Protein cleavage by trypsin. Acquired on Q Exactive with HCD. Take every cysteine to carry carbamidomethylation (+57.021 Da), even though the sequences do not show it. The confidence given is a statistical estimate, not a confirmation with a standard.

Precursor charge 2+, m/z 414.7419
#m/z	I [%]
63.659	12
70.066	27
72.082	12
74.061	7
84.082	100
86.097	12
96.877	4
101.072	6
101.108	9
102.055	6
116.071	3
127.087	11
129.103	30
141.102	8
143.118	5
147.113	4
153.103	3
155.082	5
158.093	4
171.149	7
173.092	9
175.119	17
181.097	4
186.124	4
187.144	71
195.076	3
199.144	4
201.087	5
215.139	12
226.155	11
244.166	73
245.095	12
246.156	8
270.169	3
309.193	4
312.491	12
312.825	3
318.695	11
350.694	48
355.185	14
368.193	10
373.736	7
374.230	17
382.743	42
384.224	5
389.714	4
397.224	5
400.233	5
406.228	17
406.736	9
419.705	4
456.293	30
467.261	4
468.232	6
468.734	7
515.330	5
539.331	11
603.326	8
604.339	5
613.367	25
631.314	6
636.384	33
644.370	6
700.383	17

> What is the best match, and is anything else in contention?
KPM(+15.99)PALR
Confidence in the match: strong

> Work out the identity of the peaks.
Imm-P	70.066
Imm-K-NH3	84.082
Imm-L/I	86.097
a1	101.108
y1-NH3	158.093
y1	175.119
b2	226.155
b3-CH4SO	309.193
y6-CH4SO++	318.695
y6++	350.694
precursor-CH4SO++	382.743
precursor-NH3++	406.228
y4	456.293
y5-CH4SO	539.331
y5	603.326
y6-CH4SO	636.384
y6	700.383

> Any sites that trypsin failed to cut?
Missed cleavages: none.

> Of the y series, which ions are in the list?
y1, y4, y5 and y6.